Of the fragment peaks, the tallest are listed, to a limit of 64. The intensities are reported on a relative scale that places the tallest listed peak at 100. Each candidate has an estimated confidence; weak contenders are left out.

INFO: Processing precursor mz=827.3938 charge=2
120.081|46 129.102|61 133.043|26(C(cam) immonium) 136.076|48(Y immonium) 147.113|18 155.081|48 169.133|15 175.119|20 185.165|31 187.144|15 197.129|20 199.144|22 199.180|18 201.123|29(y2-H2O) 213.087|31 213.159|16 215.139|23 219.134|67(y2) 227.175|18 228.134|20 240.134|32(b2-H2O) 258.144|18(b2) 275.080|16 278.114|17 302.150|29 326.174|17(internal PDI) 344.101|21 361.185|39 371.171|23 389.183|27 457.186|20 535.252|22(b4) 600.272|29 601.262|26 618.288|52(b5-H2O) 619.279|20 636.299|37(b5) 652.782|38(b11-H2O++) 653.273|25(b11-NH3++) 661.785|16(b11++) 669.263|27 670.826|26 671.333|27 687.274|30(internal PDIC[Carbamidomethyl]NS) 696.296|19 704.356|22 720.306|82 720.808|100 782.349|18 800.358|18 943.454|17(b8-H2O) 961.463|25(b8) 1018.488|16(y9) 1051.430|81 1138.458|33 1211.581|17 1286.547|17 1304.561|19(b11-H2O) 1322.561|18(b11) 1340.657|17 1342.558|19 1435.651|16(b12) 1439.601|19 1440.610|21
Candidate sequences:
- EKNYTPDIC[Carbamidomethyl]NSILS, 0.90
Mods: carbamidomethylation on C9
Molecular formula: C70H112N18O26S
Monoisotopic mass: 1652.7716 Da
Explained intensity: 31%
Bond coverage: 6 of 13
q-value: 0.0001
Protein's organism: Giardia intestinalis
Measured neutral mass: 1652.773 Da
Order taken from the database: E1-K2, N3-Y4, P6-I8, C9-S11, L13-S14

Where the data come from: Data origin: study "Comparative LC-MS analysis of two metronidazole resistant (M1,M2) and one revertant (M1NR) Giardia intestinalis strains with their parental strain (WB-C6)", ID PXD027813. The sample was prepared from Giardia lamblia ATCC 50803. Sample details: material: trophozoite cells; medium: TYI-S-33; strain: WB-C6; genotype: parental, metronidazole sensitive. The proteins had been digested by trypsin. Acquisition: HCD on Q Exactive Plus.